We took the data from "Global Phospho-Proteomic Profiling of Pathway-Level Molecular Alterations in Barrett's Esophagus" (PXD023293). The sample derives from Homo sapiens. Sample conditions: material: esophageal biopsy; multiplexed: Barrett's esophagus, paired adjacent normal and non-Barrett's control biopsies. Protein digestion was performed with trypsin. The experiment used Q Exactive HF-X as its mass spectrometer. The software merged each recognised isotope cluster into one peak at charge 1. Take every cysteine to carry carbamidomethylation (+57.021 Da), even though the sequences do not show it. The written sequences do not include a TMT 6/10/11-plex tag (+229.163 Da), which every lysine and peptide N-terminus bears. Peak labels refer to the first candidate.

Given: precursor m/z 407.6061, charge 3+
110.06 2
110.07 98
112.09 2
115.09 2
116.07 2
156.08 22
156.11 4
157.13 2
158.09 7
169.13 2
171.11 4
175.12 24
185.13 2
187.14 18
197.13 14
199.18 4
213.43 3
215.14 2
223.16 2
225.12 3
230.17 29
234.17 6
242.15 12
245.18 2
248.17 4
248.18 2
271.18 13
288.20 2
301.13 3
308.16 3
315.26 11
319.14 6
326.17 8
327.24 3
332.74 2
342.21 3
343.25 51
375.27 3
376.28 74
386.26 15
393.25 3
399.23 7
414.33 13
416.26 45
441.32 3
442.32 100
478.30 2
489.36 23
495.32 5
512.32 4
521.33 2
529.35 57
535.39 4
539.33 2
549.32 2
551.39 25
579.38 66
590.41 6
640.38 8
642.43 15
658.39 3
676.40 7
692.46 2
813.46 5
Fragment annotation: {"y1 +R": 175.12, "y2 +L": 288.20, "y4 +GA": 416.26, "y5 +I": 529.35, "y6 +I": 642.43, "b1 +L": 343.25, "b2 +V": 442.32, "b3 +H": 579.38, "b4 +I": 692.46, "y1-NH3": 158.09, "y2-NH3": 271.18, "y3-NH3": 342.21, "y4-NH3": 399.23, "y5-NH3": 512.32, "a1": 315.26, "a2": 414.33, "a3": 551.39, "int AL-CO": 157.13, "int IG": 171.11, "int AL": 185.13, "int IGA": 242.15, "imm H": 110.07, "imm R-NH3": 112.09, "cleaved tag": 230.17}
Shortlist: {"LVHIIGALR": 0.99}
Modifications: only the fixed ones | Monoisotopic mass: 1219.7968 Da | Mass error: -0.2 ppm | Share of listed intensity explained: 67% | Backbone bonds with an ion: 7 of 8 | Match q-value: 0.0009